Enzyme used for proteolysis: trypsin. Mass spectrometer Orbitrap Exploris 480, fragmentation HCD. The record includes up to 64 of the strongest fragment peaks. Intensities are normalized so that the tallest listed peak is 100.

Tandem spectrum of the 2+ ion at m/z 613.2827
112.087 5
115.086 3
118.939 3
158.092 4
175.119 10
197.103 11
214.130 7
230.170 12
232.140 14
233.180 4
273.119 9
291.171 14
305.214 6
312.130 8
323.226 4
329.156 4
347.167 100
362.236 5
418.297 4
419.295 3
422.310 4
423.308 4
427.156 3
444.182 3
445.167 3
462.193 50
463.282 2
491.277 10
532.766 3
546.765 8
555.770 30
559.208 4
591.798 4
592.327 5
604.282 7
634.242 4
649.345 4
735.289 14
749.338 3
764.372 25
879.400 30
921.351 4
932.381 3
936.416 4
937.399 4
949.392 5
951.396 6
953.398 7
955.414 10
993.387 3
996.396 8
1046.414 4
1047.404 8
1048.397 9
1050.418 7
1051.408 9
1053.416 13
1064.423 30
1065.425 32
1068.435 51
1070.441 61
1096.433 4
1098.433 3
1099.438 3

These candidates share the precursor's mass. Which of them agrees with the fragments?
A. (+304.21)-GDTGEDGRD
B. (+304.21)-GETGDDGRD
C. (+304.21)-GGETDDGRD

It is B, (+304.21)-GETGDDGRD. How many b and y ions does each candidate match? 7 for A, 12 for B and 8 for C.

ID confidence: secure, 99%
Fragment assignments: 347.167 (y3 +GRD) | 462.193 (y4 +D) | 634.242 (y6 +GD) | 735.289 (y7 +T) | 362.236 (b1 +(+304.21)-G) | 491.277 (b2 +E) | 592.327 (b3 +T) | 649.345 (b4 +G) | 764.372 (b5 +D) | 879.400 (b6 +D) | 936.416 (b7 +G) | 546.765 (b8^2 +R) | 273.119 (y2-NH3) | 329.156 (y3-H2O) | 444.182 (y4-H2O) | 445.167 (y4-NH3) | 559.208 (y5-H2O) | 463.282 (a2) | 604.282 (precursor-H2O^2) | 112.087 (Imm-R-NH3) | 305.214 (intact tag)